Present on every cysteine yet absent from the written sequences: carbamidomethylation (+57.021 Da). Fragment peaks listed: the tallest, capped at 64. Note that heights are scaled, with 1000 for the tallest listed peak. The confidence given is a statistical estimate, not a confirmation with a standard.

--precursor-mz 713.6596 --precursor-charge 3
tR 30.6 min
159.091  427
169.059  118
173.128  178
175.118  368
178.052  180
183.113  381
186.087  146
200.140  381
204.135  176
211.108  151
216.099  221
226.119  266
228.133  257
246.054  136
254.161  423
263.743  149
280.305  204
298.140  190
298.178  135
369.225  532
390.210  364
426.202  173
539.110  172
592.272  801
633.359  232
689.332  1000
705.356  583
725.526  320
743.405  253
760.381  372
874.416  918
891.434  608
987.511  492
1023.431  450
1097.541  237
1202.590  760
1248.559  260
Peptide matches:
- RPHEICDDPQWISDGASR (confidence 90%)
Modifications: only the fixed ones; Chemical formula: C89H135N29O31S; Theoretical neutral mass: 2137.9599 Da; Error: -1.4 ppm; Bond coverage: 8 of 17; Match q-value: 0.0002; Protein's organism: Elysia crispata; Measured neutral mass: 2137.957 Da
Peak identities:
159.091  427 imm. W
169.059  118 ?
173.128  178 ?
175.118  368 y1
178.052  180 ?
183.113  381 ?
186.087  146 ?
200.140  381 ?
204.135  176 ?
211.108  151 ?
216.099  221 internal GAS
226.119  266 internal PQ
228.133  257 ?
246.054  136 ?
254.161  423 b2
263.743  149 ?
280.305  204 ?
298.140  190 ?
298.178  135 ?
369.225  532 ?
390.210  364 y4
426.202  173 ?
539.110  172 ?
592.272  801 y6
633.359  232 b5
689.332  1000 ?
705.356  583 y7
725.526  320 ?
743.405  253 ?
760.381  372 ?
874.416  918 y8-NH3
891.434  608 y8
987.511  492 ?
1023.431  450 b8
1097.541  237 ?
1202.590  760 ?
1248.559  260 b10

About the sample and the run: The sample is from Elysia crispata. Recorded for this sample: material: mucus; time: adult. Proteolytic enzyme: trypsin. Acquisition: HCD on Q Exactive.